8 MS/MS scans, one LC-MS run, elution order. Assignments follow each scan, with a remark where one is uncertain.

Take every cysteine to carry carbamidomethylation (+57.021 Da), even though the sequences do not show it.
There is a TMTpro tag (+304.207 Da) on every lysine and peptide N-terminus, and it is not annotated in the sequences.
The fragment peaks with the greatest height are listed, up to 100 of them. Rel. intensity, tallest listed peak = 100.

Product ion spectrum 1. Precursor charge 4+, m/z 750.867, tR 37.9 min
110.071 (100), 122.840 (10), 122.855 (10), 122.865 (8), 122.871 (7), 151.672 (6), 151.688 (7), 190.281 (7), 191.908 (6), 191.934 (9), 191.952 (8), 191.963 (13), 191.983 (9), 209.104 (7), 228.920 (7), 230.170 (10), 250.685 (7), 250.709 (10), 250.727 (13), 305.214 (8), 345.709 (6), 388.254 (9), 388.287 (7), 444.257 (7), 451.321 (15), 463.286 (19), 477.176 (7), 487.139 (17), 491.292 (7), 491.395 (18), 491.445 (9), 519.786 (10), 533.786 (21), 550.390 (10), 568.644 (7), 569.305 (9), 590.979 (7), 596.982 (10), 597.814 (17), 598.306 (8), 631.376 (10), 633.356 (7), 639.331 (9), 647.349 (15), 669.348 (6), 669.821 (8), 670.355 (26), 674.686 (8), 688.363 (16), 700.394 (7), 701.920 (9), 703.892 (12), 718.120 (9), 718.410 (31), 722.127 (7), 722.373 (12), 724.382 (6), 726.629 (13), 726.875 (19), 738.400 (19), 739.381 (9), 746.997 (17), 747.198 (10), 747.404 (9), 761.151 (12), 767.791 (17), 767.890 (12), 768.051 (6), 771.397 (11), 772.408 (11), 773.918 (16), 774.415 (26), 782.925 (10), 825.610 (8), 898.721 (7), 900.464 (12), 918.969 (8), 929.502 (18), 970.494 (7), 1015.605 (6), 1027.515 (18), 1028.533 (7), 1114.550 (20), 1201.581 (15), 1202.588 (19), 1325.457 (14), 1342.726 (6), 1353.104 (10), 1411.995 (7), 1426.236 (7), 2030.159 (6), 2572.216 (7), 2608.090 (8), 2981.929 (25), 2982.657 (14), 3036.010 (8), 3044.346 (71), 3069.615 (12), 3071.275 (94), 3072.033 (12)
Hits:
* SAPASPNHAGVLSAHSSGAQT(ph)PESLSR | 60%
* SAPASPNHAGVLSAHSSGAQTPES(ph)LSR | 20%
* SAPASPNHAGVLSAHSSGAQTPESLS(ph)R | 15%
Peaks accounted for for the leading candidate:
110.07 imm. H
305.21 cleaved tag
444.26 y4-H2O
463.29 b2
533.79 b8 2+
569.31 b9 2+
596.98 b16 3+
597.81 b10 2+
631.38 b4
647.35 b11 2+
669.82 y13-H3PO4 2+
670.36 y6-H2O
688.36 y6
700.39 b5-H2O
703.89 b12 2+
718.41 b5
738.40 b13-H2O 2+
747.40 b13 2+
771.40 y7-H3PO4
773.92 b14-H2O 2+
774.42 b14-NH3 2+
782.93 b14 2+
918.97 y19-H3PO4 2+
929.50 b7
970.49 y9-H3PO4
1027.52 y10-H3PO4
1114.55 y11-H3PO4
1201.58 y12-H3PO4
1202.59 y12-H3PO4 13C

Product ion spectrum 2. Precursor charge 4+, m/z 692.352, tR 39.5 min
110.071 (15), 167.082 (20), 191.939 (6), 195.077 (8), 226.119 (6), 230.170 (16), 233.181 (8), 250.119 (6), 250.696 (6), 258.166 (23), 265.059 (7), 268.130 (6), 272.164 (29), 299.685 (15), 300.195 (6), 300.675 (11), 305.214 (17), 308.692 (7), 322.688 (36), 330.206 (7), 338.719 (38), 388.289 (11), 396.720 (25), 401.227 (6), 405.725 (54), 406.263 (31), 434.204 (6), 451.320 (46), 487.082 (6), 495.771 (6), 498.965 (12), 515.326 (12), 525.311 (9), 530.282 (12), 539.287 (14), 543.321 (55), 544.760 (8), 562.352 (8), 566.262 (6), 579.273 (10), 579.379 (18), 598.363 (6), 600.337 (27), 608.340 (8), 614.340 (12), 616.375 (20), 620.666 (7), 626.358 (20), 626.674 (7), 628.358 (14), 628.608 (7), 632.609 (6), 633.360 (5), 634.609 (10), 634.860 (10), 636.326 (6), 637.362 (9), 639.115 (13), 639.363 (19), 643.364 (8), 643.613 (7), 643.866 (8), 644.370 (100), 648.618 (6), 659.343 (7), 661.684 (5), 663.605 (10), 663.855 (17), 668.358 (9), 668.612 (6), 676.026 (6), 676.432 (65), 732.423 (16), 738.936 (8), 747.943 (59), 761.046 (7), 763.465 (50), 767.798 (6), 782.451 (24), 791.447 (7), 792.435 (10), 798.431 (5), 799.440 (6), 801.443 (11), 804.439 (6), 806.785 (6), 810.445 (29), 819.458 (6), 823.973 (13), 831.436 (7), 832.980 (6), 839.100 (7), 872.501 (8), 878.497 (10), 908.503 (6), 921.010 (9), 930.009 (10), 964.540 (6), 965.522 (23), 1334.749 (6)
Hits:
* THTPS(ph)PTS(ph)PKSNSPQK | 55%
* THTPS(ph)PT(ph)SPKSNSPQK | 30%
Peaks accounted for for the leading candidate:
110.07 imm. H
226.12 int(PQ)
265.06 int(PS(ph))
272.16 b2 2+
305.21 cleaved tag
322.69 b3 2+
330.21 y3-NH3 2+
338.72 y3 2+
405.73 b5-H3PO4 2+
406.26 b1
451.32 y1
515.33 a2
525.31 b2-H2O
543.32 b2
544.76 b7-H2O 2+
562.35 y2-NH3
579.38 y2
616.38 a3
626.36 b3-H2O
644.37 b3
676.43 y3
738.94 y8-NH3 2+
763.47 y4
810.45 b5-H3PO4
930.01 y11 2+
964.54 y6

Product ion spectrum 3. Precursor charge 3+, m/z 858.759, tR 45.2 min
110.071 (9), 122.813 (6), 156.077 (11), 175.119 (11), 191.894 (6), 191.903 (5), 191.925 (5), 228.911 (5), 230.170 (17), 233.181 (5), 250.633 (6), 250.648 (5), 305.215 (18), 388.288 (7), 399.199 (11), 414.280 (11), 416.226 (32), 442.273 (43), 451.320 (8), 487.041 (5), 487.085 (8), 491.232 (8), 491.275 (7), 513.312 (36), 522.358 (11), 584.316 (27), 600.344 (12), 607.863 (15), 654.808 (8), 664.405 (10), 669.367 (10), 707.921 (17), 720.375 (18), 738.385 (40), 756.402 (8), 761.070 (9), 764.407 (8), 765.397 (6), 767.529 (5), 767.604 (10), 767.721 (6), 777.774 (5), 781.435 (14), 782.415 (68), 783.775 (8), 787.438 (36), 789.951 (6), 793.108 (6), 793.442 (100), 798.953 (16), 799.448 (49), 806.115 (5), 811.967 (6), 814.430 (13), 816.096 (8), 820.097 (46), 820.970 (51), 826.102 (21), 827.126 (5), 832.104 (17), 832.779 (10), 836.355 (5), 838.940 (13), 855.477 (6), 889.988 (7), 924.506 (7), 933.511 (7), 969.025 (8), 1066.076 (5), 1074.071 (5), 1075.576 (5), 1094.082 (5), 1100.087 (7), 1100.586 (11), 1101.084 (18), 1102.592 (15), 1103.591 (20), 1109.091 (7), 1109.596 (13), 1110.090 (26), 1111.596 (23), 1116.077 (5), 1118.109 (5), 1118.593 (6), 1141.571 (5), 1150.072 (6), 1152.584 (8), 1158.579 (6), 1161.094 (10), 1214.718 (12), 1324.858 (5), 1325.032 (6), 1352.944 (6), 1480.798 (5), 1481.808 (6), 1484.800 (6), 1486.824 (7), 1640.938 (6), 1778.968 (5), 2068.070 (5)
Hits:
* HASS(ph)S(ph)PESLKPTPAPGSR | 95%
Peaks accounted for:
110.07 imm. H
175.12 y1
305.22 cleaved tag
399.20 y4-NH3
414.28 a1
416.23 y4
442.27 b1
513.31 b2
584.32 y6
600.34 b3
607.86 y9 2+
664.41 y10 2+
669.37 b4-H3PO4
707.92 y11 2+
764.41 y8-H2O
765.40 y8-NH3
782.42 y8
811.97 y13-H2O 2+
820.97 y13 2+
826.10 precursor-H3PO4 3+
855.48 y14-H3PO4 2+
1214.72 y9
1640.94 y13

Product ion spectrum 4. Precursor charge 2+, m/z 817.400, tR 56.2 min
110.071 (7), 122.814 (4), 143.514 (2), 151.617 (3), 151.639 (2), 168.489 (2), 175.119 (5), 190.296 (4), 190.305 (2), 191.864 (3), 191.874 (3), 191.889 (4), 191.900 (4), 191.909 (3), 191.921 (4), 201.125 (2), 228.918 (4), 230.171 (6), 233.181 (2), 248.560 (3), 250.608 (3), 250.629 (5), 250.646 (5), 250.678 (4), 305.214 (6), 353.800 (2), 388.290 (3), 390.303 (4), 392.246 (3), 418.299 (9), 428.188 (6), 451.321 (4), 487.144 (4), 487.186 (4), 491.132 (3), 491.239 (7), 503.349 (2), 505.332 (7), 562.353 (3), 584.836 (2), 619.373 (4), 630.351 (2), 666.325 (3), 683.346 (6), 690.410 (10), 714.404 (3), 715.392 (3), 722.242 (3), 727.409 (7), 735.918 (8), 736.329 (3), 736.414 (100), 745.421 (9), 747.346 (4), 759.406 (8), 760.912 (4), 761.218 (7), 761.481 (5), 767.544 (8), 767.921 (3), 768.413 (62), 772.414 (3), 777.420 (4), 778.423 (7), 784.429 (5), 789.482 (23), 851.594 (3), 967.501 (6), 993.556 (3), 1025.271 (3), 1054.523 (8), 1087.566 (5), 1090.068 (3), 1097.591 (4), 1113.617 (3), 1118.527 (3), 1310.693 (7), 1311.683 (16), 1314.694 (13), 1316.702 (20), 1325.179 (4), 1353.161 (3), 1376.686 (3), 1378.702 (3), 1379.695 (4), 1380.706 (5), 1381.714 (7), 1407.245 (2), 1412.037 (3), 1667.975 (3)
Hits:
* LSGGAVPS(ph)ASM(ox)TR | 45%
* LSGGAVPSAS(ph)M(ox)TR | 40%
* LSGGAVPSASM(ox)T(ph)R | 10%
Peaks accounted for for the leading candidate:
175.12 y1
305.21 cleaved tag
390.30 a1
418.30 b1
505.33 b2
562.35 b3
619.37 b4
690.41 b5
747.35 y7-H3PO4
761.48 a6
768.41 precursor-H3PO4 2+
789.48 b6
1113.62 b10-H3PO4
1118.53 y12-H3PO4

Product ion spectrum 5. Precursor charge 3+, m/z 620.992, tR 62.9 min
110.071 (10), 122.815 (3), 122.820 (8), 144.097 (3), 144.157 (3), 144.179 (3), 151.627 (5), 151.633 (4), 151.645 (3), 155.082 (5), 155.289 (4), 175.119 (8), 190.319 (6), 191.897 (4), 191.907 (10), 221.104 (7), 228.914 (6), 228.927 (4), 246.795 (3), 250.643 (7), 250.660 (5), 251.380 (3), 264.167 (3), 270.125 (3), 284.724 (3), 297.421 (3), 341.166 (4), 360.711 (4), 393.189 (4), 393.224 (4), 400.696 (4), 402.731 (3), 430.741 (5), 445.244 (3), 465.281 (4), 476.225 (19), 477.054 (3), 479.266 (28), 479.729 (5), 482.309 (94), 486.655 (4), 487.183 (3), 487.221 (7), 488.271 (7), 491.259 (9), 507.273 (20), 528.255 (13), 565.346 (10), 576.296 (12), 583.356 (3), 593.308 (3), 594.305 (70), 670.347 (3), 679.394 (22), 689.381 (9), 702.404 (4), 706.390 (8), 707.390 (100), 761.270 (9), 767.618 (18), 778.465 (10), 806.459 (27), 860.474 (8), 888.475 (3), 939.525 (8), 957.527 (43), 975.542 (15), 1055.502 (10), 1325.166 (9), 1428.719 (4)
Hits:
* SDSLVPGT(ph)HTPPIR | 65%
* SDSLVPGTHT(ph)PPIR | 30%
Peaks accounted for for the leading candidate:
110.07 imm. H
155.08 int(PG)
175.12 y1
360.71 y6 2+
430.74 y8-H3PO4 2+
465.28 y4-NH3
479.27 y9-H3PO4 2+
479.73 y8 2+
482.31 y4
507.27 b2
528.26 y9 2+
565.35 y5-H2O
576.30 b3-H2O
583.36 y5
594.31 b3
679.39 a4
689.38 b4-H2O
702.40 y6-H2O
707.39 b4
778.47 a5
806.46 b5
860.47 y8-H3PO4
957.53 y9-H3PO4
1055.50 y9

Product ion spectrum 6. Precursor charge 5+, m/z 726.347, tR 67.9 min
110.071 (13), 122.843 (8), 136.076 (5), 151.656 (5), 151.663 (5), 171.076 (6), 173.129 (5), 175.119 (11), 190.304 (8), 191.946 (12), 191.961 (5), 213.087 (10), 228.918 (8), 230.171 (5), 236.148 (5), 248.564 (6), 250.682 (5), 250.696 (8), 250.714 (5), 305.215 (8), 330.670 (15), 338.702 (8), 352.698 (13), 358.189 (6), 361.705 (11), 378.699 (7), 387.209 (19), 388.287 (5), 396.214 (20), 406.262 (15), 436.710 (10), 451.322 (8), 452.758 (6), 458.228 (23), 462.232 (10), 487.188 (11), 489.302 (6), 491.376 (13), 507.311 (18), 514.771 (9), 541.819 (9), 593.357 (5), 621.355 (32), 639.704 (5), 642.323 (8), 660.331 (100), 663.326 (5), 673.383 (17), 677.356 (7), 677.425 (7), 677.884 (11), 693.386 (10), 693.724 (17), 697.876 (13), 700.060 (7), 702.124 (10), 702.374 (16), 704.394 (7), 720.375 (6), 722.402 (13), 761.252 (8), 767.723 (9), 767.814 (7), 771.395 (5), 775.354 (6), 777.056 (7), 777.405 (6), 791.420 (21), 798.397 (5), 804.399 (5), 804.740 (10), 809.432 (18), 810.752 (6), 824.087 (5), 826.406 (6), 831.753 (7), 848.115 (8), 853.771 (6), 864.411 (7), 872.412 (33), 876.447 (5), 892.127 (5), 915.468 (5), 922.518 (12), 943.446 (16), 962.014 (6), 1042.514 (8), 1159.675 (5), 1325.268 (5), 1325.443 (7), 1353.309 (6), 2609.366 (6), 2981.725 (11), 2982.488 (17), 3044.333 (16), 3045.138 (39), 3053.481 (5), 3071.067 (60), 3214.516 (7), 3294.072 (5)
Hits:
* TTNTSLVTS(ph)FHKS(ph)M(ox)EHVAPDPTGTER | 35%
* TTNTSLVT(ph)S(ph)FHKSM(ox)EHVAPDPTGTER | 30%
* TTNTSLVT(ph)SFHKS(ph)M(ox)EHVAPDPTGTER | 20%
* TTNTS(ph)LVTS(ph)FHKSM(ox)EHVAPDPTGTER | 5%
Peaks accounted for for the leading candidate:
110.07 imm. H
175.12 y1
305.22 cleaved tag
330.67 y6 2+
406.26 b1
436.71 y8 2+
462.23 y4
489.30 b2-H2O
507.31 b2
593.36 a3
621.36 b3
642.32 y6-H2O
660.33 y6
704.39 b4-H2O
722.40 b4
775.35 y7
791.42 b5-H2O
809.43 b5
872.41 y8
922.52 b6
943.45 y9
1042.51 y10

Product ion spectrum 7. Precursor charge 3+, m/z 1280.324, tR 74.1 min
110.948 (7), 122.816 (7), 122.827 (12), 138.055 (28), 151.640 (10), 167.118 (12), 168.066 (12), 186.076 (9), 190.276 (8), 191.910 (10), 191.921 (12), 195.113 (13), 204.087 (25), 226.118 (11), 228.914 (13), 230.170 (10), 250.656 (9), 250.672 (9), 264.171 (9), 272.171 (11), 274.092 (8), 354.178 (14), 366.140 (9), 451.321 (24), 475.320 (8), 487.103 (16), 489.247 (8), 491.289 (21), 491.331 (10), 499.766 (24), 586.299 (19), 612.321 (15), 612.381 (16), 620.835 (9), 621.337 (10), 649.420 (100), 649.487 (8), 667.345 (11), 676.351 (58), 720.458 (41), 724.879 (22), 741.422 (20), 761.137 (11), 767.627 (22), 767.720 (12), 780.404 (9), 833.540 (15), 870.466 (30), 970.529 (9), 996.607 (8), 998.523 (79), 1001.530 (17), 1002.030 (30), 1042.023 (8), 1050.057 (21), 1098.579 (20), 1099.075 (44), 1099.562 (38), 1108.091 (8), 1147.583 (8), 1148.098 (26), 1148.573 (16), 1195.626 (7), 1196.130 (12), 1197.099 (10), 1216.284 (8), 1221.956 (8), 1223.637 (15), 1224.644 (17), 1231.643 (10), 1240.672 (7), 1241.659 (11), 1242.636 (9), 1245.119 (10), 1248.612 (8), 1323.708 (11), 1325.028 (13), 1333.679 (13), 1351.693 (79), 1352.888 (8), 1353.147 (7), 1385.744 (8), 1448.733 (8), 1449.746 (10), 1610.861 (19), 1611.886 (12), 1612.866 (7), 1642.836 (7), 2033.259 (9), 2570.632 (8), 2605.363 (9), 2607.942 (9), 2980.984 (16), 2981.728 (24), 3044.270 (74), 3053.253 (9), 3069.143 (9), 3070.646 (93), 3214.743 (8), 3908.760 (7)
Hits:
* GLHEEQPQQPPPPPPQS(ph)PEEGTTYIAPTK | 90%
Peaks accounted for:
354.18 int(QPQ)
451.32 y1
475.32 b2
499.77 b6 2+
612.32 b8 2+
612.38 b3
649.42 y3
667.35 b9-H2O 2+
676.35 b9 2+
720.46 y4
724.88 b10 2+
741.42 b4
833.54 y5
870.47 b5
970.53 a6
996.61 y6
998.52 b6
1001.53 y16-H3PO4 2+
1002.03 y16-H3PO4 2+ 13C
1050.06 y17-H3PO4 2+
1098.58 y18-H3PO4 2+
1099.08 y18-H3PO4 2+ 13C
1195.63 y20-H3PO4 2+
1196.13 y20-H3PO4 2+ 13C
1223.64 b8
1224.64 b8 13C
1333.68 b9-H2O
1351.69 b9
1610.86 y12

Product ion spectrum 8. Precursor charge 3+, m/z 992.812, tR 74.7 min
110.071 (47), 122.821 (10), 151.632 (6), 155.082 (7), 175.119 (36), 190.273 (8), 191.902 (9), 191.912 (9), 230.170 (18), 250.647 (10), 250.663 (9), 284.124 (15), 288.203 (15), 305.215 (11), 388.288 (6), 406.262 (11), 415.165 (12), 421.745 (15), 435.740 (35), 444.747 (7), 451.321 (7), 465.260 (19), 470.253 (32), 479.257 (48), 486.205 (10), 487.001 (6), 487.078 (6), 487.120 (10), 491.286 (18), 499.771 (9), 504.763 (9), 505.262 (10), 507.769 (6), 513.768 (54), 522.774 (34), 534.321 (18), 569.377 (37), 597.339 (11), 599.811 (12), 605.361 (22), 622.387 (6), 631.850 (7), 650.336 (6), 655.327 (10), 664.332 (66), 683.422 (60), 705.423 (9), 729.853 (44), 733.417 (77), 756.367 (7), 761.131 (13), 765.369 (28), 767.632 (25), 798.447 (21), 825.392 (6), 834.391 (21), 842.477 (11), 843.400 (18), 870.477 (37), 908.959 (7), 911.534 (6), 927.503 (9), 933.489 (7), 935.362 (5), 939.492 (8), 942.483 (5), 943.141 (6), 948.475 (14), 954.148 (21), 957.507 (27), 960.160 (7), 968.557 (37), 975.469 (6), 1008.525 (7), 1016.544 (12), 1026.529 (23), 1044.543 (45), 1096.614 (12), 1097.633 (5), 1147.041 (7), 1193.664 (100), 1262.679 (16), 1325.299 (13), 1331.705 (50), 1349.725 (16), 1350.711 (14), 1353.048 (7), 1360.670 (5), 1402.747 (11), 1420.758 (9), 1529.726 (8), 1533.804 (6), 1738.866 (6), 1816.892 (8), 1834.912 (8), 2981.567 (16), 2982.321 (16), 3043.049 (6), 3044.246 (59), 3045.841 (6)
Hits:
* TQAQHSSPGEMASS(ph)PQGLDNPALLR | 98%
Peaks accounted for:
110.07 imm. H
155.08 int(PG)
175.12 y1
284.12 int(PGE)
288.20 y2
305.22 cleaved tag
406.26 b1
415.17 int(PGEM)
435.74 b5 2+
470.25 b6-H2O 2+
479.26 b6 2+
486.21 int(PGEMA)
513.77 b7-H2O 2+
522.77 b7 2+
534.32 b2
569.38 y5
597.34 y11 2+
599.81 b9 2+
605.36 b3
631.85 y12-H3PO4 2+
655.33 b10-H2O 2+
664.33 b10 2+
683.42 y6
705.42 a4
729.85 b11 2+
733.42 b4
756.37 b12-H2O 2+
765.37 b12 2+
798.45 y7
825.39 y15 2+
842.48 a5
843.40 b14-H3PO4 2+
870.48 b5
911.53 y8
939.49 b6-H2O
957.51 b6
960.16 precursor-H3PO4 3+
968.56 y9
1016.54 a7
1026.53 b7-H2O
1044.54 b7
1096.61 y10
1193.66 y11
1262.68 y12-H3PO4
1349.73 y13-H3PO4
1360.67 y12
1420.76 y14-H3PO4
1529.73 b12
1834.91 y18-H3PO4

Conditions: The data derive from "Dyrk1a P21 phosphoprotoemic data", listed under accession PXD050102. Derived from Mus musculus. Whole brains snap-frozen, trypsin-digested, fractionated by solid-phase extraction; phosphopeptides enriched by site-specific antibody immunoaffinity (protein A beads); LC-MS/MS on Orbitrap Fusion. The sample was digested using trypsin. Acquired on Orbitrap Fusion with HCD.